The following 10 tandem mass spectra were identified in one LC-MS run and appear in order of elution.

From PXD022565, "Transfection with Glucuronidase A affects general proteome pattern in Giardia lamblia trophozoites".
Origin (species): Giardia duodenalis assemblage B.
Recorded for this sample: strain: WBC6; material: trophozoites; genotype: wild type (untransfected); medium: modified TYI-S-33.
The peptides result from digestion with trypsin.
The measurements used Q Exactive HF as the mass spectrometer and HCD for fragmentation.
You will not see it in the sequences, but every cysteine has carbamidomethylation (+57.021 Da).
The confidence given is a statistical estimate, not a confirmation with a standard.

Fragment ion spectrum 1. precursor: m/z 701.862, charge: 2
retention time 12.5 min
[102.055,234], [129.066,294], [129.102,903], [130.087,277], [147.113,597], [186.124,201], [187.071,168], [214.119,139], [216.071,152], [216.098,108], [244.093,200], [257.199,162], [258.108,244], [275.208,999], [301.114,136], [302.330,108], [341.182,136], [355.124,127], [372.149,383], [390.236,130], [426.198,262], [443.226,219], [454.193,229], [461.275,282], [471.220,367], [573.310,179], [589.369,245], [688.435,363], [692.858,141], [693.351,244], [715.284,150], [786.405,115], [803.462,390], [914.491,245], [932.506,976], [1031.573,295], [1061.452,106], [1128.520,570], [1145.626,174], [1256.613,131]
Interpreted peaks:
* 102.055 = Imm-E
* 129.066 = b2+
* 129.102 = y1-H2O+
* 130.087 = y1-NH3+
* 147.113 = y1+
* 186.124 = int. NV-CO
* 187.071 = int. GE
* 214.119 = int. NV
* 216.098 = int. EN-CO
* 244.093 = int. EN
* 257.199 = y2-H2O+
* 258.108 = b3+
* 275.208 = y2+
* 301.114 = int. GEN
* 355.124 = b4-NH3+
* 372.149 = b4+
* 390.236 = y3+
* 443.226 = a5+
* 454.193 = b5-NH3+
* 461.275 = y4+
* 471.220 = b5+
* 573.310 = y10++
* 589.369 = y5+
* 688.435 = y6+
* 692.858 = precursor-H2O++
* 693.351 = precursor-NH3++
* 715.284 = b7+
* 803.462 = y7+
* 914.491 = y8-H2O+
* 932.506 = y8+
* 1031.573 = y9+
* 1128.520 = b11+
* 1145.626 = y10+
* 1256.613 = b12+
Peptide: AGENVEDVKADKK 0.99
Share of listed intensity explained: 92%; Bonds covered: 11 of 12

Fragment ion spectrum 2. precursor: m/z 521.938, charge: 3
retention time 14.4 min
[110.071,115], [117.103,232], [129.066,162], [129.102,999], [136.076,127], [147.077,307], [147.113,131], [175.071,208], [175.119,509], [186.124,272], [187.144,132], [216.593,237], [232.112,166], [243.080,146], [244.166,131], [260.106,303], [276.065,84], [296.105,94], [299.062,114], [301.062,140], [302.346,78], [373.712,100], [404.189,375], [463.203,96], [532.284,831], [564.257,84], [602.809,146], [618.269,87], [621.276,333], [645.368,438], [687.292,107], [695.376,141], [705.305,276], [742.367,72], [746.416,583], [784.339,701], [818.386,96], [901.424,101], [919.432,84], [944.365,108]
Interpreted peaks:
* 147.077 = a2+
* 175.071 = b2+
* 175.119 = y1+
* 186.124 = int. GK
* 373.712 = y6++
* 404.189 = y3+
* 532.284 = y4+
* 602.809 = y10++
* 618.269 = b6+
* 645.368 = y5+
* 687.292 = b7-H2O+
* 695.376 = y12++
* 705.305 = b7+
* 746.416 = y6+
* 818.386 = b8+
* 901.424 = b9-H2O+
* 919.432 = b9+
Peptide: SSGKEESITIKNDR 0.99
Share of listed intensity explained: 49%; Bonds covered: 9 of 13

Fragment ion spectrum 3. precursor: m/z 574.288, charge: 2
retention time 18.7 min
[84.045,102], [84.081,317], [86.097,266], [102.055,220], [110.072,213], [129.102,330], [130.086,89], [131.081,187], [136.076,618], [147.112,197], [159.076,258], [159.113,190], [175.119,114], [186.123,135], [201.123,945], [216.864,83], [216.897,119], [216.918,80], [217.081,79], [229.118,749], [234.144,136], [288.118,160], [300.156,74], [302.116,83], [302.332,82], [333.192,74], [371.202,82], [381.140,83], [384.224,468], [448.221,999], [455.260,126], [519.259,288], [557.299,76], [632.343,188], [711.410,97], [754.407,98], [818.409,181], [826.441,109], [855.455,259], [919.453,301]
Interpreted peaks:
* 84.045 = Imm-E-H2O
* 84.081 = Imm-K-NH3
* 86.097 = Imm-L/I
* 102.055 = Imm-E
* 129.102 = y1-H2O+
* 130.086 = y1-NH3+
* 131.081 = int. TG-CO
* 147.112 = y1+
* 159.076 = int. TG
* 201.123 = a2+
* 229.118 = b2+
* 288.118 = int. ETG
* 300.156 = int. GEL
* 302.116 = int. PGM[+15.9949]
* 384.224 = y4-CH4SO+
* 448.221 = y4+
* 455.260 = y5-CH4SO+
* 519.259 = y5+
* 632.343 = y6+
* 754.407 = y8-CH4SO+
* 818.409 = y8+
* 855.455 = y9-CH4SO+
* 919.453 = y9+
Peptide: VETGELAPGM[+15.9949]K 0.95
Share of listed intensity explained: 74%; Bonds covered: 6 of 10

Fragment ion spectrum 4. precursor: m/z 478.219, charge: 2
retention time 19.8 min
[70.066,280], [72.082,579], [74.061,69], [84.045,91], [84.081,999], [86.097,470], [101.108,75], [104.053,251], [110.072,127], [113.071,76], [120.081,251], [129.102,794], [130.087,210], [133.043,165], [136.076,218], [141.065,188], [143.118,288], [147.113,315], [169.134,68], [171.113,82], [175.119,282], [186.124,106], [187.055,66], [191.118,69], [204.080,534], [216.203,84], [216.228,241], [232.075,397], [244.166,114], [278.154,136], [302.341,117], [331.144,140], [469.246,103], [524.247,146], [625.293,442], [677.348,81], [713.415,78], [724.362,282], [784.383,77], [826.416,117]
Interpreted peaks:
* 72.082 = Imm-V
* 74.061 = Imm-T
* 120.081 = Imm-F
* 133.043 = a1+
* 175.119 = y1+
* 204.080 = a2+
* 232.075 = b2+
* 331.144 = b3+
* 524.247 = y4+
* 625.293 = y5+
* 724.362 = y6+
Peptide: CAVTSFDR 0.99
Share of listed intensity explained: 36%; Bonds covered: 4 of 7

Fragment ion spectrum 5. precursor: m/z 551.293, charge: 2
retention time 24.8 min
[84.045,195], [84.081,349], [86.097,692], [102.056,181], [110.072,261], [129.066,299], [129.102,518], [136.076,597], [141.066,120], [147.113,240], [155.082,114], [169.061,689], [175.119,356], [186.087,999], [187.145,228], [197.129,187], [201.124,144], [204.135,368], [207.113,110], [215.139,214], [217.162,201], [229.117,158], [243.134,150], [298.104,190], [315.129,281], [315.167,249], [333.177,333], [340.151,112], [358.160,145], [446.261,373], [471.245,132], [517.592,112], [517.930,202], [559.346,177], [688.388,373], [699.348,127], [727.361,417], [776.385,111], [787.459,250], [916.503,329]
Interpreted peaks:
* 84.045 = Imm-E-H2O
* 84.081 = Imm-K-NH3
* 86.097 = Imm-L/I
* 102.056 = Imm-E
* 129.102 = y1-H2O+
* 147.113 = y1+
* 169.061 = b2-NH3+
* 186.087 = b2+
* 201.124 = int. EV-CO
* 204.135 = y2+
* 215.139 = int. EI-CO
* 229.117 = int. EV
* 243.134 = int. EI
* 298.104 = b3-NH3+
* 315.129 = b3+
* 315.167 = y3-H2O+
* 333.177 = y3+
* 340.151 = int. EVE-H2O
* 358.160 = int. EVE
* 446.261 = y4+
* 471.245 = int. EVEI
* 559.346 = y5+
* 688.388 = y6+
* 787.459 = y7+
* 916.503 = y8+
Peptide: GQEVEIIEGK 0.99
Share of listed intensity explained: 69%; Bonds covered: 8 of 9

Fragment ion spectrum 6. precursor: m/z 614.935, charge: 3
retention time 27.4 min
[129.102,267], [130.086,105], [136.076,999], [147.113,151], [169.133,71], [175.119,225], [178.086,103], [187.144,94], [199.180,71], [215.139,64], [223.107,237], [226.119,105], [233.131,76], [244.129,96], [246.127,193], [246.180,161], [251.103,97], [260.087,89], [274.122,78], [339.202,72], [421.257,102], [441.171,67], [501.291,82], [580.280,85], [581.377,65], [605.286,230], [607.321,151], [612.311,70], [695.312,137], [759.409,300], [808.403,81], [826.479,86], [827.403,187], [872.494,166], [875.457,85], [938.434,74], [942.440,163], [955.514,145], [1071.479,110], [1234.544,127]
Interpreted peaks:
* 129.102 = y1-H2O+
* 130.086 = y1-NH3+
* 136.076 = Imm-Y
* 147.113 = y1+
* 223.107 = a2+
* 226.119 = int. GSV-H2O
* 244.129 = int. GSV
* 246.180 = y2+
* 251.103 = b2+
* 260.087 = int. SDG
* 612.311 = y5+
* 942.440 = y8+
* 1071.479 = y9+
* 1234.544 = y10+
Peptide: YSDGSVYEGSWHNDVK 0.90
Share of listed intensity explained: 47%; Bonds covered: 7 of 15

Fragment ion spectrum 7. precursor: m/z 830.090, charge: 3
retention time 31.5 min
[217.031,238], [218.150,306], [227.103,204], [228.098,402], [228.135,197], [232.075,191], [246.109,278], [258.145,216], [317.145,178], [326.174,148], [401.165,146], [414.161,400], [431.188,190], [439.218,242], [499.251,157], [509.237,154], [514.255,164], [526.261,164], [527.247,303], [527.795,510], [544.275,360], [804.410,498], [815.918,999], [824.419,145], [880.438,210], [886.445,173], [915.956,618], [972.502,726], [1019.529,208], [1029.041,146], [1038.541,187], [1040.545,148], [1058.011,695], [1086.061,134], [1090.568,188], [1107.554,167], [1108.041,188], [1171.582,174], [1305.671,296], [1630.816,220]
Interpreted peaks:
* 258.145 = y2-NH3+
* 509.237 = y10++
* 527.795 = b9++
* 824.419 = precursor-NH3+++
* 886.445 = b18++
* 1058.011 = b21++
* 1107.554 = b22++
* 1171.582 = b23++
Peptide: RRPMALTLDASTASADGGVEDVQK 0.90
Share of listed intensity explained: 20%; Bonds covered: 6 of 23
Probably co-isolated: SSAANIIAEPEVSQASKPSSISDAK, charge 3, m/z 829.76; its peaks: y2+ 218.150, b3+ 246.109, b4+ 317.145, b5+ 431.188, b6+ 544.275, y8+ 804.410, y13+ 1305.671

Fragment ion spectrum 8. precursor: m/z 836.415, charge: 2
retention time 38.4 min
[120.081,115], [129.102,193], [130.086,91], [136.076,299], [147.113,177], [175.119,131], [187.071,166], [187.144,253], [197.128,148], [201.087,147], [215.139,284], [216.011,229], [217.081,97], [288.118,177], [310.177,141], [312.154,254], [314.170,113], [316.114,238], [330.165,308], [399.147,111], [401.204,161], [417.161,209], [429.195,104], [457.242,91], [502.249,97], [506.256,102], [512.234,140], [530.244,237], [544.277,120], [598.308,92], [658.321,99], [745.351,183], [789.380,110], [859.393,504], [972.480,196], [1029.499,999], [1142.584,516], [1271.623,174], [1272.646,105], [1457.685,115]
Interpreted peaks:
* 120.081 = Imm-F
* 129.102 = y1-H2O+
* 130.086 = y1-NH3+
* 136.076 = Imm-Y
* 147.113 = y1+
* 187.071 = int. DA
* 187.144 = a2+
* 197.128 = b2-H2O+
* 201.087 = int. AE
* 215.139 = b2+
* 217.081 = int. TD
* 288.118 = int. TDA
* 310.177 = y2+
* 312.154 = b3-H2O+
* 314.170 = int. AEL
* 316.114 = int. DAE
* 330.165 = b3+
* 401.204 = b4+
* 417.161 = int. TDAE
* 429.195 = int. DAEL
* 457.242 = y3+
* 502.249 = a5+
* 512.234 = b5-H2O+
* 530.244 = b5+
* 544.277 = y4+
* 658.321 = y5+
* 745.351 = y6+
* 859.393 = y7+
* 972.480 = y8+
* 1029.499 = y9+
* 1142.584 = y10+
* 1271.623 = y11+
* 1457.685 = y13+
Peptide: LTDAELGINSNSFYK 0.99
Share of listed intensity explained: 89%; Bonds covered: 13 of 14

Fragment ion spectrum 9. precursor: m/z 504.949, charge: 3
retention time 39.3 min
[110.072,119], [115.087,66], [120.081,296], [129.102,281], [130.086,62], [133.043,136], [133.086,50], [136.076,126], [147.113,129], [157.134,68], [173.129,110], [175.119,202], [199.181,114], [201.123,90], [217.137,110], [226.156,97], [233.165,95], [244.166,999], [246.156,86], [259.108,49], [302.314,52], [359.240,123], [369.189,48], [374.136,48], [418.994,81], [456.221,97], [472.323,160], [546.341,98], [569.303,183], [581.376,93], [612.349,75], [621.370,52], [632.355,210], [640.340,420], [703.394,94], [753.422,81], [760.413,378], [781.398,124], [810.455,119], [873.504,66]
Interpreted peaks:
* 133.043 = Imm-C(cam)
* 175.119 = y1+
* 246.156 = y2+
* 359.240 = y3+
* 369.189 = b3+
* 456.221 = b4+
* 472.323 = y4+
* 569.303 = b5+
* 612.349 = a6+
* 632.355 = y5+
* 640.340 = b6+
* 703.394 = y6+
* 753.422 = b7+
* 760.413 = y7+
* 810.455 = b8+
* 873.504 = y8+
Peptide: RPDSIALGACLLAR 0.99
Share of listed intensity explained: 42%; Bonds covered: 11 of 13

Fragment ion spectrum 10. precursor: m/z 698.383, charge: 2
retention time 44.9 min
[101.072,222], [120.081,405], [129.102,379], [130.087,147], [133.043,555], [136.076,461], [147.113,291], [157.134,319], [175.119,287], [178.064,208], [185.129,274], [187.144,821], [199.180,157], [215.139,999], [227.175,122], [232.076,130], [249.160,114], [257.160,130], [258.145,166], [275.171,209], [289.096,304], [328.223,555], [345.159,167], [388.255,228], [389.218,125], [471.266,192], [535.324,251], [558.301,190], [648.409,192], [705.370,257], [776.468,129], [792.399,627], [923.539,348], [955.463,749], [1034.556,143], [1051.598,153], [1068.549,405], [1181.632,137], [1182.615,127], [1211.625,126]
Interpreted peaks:
* 101.072 = Imm-Q
* 120.081 = Imm-F
* 136.076 = Imm-Y
* 175.119 = y1+
* 187.144 = a2+
* 199.180 = int. LL-CO
* 215.139 = b2+
* 227.175 = int. LL
* 328.223 = b3+
* 471.266 = y4+
* 558.301 = y5+
* 705.370 = y6+
* 792.399 = y7+
* 955.463 = y8+
* 1068.549 = y9+
* 1181.632 = y10+
Peptide: TLLLYSFSPAQR 0.99
Share of listed intensity explained: 56%; Bonds covered: 8 of 11